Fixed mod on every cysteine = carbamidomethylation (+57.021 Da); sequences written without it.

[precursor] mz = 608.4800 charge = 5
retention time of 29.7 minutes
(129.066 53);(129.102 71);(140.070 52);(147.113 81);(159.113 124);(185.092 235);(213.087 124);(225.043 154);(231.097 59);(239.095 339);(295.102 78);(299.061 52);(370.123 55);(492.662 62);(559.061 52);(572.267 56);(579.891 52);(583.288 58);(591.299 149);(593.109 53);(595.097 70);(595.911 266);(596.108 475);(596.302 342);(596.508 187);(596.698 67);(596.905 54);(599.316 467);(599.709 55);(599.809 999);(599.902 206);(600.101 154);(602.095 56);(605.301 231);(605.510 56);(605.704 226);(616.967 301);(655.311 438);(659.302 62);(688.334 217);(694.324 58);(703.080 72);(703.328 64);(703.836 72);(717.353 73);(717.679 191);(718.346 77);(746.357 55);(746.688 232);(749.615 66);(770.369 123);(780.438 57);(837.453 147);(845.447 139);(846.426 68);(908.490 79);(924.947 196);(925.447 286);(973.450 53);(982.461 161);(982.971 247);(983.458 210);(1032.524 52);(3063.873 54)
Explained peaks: y1 at 147.113, y7 at 780.438, y8 at 837.453, y9 at 908.490, y18^2 at 924.947, y18^3 at 616.967, y19^2 at 982.461, y19^3 at 655.311, y20^3 at 688.334, y22^3 at 746.357, b2 at 231.097, y1-18 at 129.102, y19-18^2 at 973.450, b2-18 at 213.087, int PSSTQA at 572.267, y18^2 iso1 at 925.447, y19^2 iso1 at 982.971
Peptide: ETPSSTQASSVN[Deamidated]GTDDEKASHAGPANTHLK, probable
PTMs: deamidation on N12
Cleavages seen: 9 of 29
Measured neutral mass: 3037.364 Da
Stretches of unproven order: E1-T2, P3-A8, G13-H21, P24-L29

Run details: The biological source of the sample is Homo sapiens. Protease for the digest: trypsin. Fragmentation: HCD.